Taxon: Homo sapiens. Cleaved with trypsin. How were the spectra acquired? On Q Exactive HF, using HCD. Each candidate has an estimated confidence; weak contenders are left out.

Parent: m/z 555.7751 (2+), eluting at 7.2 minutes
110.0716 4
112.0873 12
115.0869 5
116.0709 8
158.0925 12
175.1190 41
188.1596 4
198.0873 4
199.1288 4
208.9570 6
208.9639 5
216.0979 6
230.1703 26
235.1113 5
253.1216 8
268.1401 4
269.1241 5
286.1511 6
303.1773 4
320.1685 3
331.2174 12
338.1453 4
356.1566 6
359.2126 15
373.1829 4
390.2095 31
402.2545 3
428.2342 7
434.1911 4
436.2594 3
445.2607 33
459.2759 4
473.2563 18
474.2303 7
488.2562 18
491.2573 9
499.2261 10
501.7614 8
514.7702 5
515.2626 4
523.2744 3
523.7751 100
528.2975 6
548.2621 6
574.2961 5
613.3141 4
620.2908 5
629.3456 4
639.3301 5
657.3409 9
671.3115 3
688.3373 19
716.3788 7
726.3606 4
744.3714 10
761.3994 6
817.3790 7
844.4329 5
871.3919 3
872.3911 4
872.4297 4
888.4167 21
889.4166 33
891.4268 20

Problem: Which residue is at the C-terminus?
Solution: That is arginine (R).

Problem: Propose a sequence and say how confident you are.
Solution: [TMT6plex]-ENM[Oxidation]TSQR [firm]

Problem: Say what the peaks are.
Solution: {"immonium R-NH3": 112.0873, "y1-NH3": 158.0925, "y1": 175.1190, "tag ion": 230.1703, "y2-NH3": 286.1511, "y2": 303.1773, "a1": 331.2174, "b1": 359.2126, "y3-NH3": 373.1829, "y3": 390.2095, "a2": 445.2607, "b2": 473.2563, "y4-NH3": 474.2303, "y4": 491.2573, "prec-CH4SO++": 523.7751, "y5-CH4SO": 574.2961, "b3": 620.2908, "b4-CH4SO": 657.3409, "y6-CH4SO": 688.3373, "b5-CH4SO": 744.3714, "b6-CH4SO": 872.4297}

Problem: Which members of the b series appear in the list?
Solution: b1, b2 and b3.

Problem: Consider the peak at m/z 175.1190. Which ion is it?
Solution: The peak at m/z 175.1190 comes from y1, that is, the last residue (R), charge 1+.

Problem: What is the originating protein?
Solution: Golgi SNAP receptor complex member 1 (GOSR1, O95249), residues 189 to 195.

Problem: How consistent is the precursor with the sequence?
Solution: Error +1.7 ppm vs. calculated m/z 555.7742.